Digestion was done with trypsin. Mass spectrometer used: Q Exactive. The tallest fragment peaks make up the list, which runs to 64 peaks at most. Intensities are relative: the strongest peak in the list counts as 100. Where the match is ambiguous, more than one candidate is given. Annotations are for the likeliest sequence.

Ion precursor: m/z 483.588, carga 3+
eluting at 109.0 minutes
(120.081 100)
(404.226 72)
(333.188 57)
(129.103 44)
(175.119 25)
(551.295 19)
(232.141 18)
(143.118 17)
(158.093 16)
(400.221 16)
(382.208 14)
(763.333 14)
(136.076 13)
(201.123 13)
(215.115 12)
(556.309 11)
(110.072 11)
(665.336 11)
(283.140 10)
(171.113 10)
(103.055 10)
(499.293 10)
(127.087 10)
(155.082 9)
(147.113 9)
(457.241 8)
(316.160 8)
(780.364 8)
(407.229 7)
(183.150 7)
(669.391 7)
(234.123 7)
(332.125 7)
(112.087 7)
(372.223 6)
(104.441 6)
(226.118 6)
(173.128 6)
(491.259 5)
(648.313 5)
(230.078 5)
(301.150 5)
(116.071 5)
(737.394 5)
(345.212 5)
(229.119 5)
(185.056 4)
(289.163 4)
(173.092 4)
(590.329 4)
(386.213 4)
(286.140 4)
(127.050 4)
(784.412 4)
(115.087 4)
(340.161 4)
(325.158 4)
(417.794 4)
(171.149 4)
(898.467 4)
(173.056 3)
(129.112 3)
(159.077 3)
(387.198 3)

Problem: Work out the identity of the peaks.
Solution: 175.119 is y1, 232.141 is y2, 333.188 is y3, 404.226 is y4, 551.295 is y5, 665.336 is y6, 780.364 is y7, 173.056 is b2, 301.150 is b3, 400.221 is b4, 499.293 is b5, 556.309 is b6, 669.391 is b7, 898.467 is b9, 158.093 is y1-NH3, 215.115 is y2-NH3, 316.160 is y3-NH3, 386.213 is y4-H2O, 387.198 is y4-NH3, 648.313 is y6-NH3, 763.333 is y7-NH3, 283.140 is b3-H2O, 382.208 is b4-H2O, 372.223 is a4, 143.118 is int. GI-CO, 155.082 is int. AT-H2O, 159.077 is int. TG, 171.113 is int. GI, 173.092 is int. AT, 201.123 is int. ID-CO, 229.119 is int. ID, 230.078 is int. DN, 286.140 is int. GID, 112.087 is Imm-R-NH3, 120.081 is Imm-F, 129.112 is Imm-R

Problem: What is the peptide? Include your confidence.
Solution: GDKVVGIDNFATGR
Match confidence: 99%

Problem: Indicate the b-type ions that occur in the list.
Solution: b2, b3, b4, b5, b6, b7 and b9.

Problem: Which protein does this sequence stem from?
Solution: NAD(P)H-binding protein, PF13460 family (L490_4995, A0ABR4RFM6), residues 25 to 38.

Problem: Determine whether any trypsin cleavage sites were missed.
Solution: The sequence shows 1: after K3.

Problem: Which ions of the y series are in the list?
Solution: y1, y2, y3, y4, y5, y6 and y7.